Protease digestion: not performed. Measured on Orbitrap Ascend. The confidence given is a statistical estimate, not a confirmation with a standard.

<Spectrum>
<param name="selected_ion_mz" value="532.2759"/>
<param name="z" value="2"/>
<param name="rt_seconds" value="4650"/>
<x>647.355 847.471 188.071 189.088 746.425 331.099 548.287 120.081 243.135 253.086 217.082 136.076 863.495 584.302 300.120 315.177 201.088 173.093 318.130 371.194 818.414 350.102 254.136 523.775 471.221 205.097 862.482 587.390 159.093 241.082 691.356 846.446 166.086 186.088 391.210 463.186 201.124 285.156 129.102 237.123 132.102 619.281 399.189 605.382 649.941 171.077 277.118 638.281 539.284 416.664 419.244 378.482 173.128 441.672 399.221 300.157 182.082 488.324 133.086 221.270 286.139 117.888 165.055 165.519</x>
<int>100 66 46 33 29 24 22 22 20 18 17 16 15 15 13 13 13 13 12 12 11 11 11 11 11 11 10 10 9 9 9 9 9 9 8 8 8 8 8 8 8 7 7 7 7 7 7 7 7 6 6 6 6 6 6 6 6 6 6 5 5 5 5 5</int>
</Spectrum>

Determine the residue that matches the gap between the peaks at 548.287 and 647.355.
The spacing of 99.068 matches valine (V), whose residue mass is 99.068.

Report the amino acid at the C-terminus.
Residue: leucine or isoleucine (L/I).

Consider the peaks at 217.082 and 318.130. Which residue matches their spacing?
The spacing of 101.048 matches threonine (T), whose residue mass is 101.048.

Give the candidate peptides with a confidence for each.
1) SETVVERML 0.99

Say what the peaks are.
| m/z | ion |
|---|---|
| 132.102 | y1 +L |
| 419.244 | y3 +RM |
| 548.287 | y4 +E |
| 647.355 | y5 +V |
| 746.425 | y6 +V |
| 847.471 | y7 +T |
| 217.082 | b2 +SE |
| 318.130 | b3 +T |
| 315.177 | y5-H2O^2+ |
| 300.120 | b3-H2O |
| 399.189 | b4-H2O |
| 189.088 | a2 |

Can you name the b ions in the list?
b2 and b3.

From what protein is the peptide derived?
Plexin-B2 (PLXNB2, O15031), residues 1393 to 1401.